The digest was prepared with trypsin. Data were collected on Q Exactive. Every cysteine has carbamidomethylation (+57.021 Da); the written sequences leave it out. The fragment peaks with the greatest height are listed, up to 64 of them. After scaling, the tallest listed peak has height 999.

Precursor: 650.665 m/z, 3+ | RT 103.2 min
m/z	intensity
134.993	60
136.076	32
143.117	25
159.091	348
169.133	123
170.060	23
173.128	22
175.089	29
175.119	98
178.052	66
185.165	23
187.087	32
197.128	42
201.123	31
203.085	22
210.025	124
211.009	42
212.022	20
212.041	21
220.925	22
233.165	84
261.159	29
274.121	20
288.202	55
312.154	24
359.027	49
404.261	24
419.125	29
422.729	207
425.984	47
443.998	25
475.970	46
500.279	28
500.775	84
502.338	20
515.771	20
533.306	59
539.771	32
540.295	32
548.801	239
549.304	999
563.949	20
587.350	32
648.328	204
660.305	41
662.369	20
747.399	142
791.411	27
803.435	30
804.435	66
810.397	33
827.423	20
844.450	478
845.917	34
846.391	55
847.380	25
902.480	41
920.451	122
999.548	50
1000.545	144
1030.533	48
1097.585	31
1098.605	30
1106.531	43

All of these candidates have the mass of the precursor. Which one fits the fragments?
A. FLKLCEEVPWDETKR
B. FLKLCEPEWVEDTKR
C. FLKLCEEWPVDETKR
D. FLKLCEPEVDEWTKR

Final answer: C, FLKLCEEWPVDETKR. The b and y ions that match come to 11 for A, 8 for B, 15 for C and 6 for D.

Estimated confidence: firm
Ion assignments:
159.091 → imm. W
175.119 → y1
233.165 → a2
261.159 → b2
312.154 → internal PVD
404.261 → y3
419.125 → internal CEE
422.729 → y7++
502.338 → b4
515.771 → y8++
533.306 → y4
563.949 → y13+++
648.328 → y5
662.369 → b5
747.399 → y6
791.411 → b6
827.423 → y7-NH3
844.450 → y7
920.451 → b7
1030.533 → y8
1106.531 → b8